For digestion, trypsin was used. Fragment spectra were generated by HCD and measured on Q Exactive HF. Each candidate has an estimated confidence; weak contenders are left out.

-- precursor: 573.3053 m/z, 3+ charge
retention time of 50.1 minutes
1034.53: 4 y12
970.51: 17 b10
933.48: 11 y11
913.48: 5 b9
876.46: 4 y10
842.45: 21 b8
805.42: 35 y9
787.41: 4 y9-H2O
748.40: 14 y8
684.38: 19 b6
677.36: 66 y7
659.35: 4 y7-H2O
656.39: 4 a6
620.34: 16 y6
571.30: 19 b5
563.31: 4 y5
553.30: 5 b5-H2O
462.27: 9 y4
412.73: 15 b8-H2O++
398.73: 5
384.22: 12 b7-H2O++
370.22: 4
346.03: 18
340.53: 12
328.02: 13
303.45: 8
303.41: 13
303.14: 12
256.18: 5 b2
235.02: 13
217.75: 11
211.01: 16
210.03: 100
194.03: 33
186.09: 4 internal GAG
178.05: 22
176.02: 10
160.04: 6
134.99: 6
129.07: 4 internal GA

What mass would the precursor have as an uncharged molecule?
1716.894 Da = 3 × (m/z − 1.00728).

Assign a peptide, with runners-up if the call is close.
1) RVPMSLTGAGAGGTTVSR (prob. 0.99)

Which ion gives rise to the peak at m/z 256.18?
The signal at m/z 256.18 corresponds to b2, namely the first 2 residues (RV), charge 1+.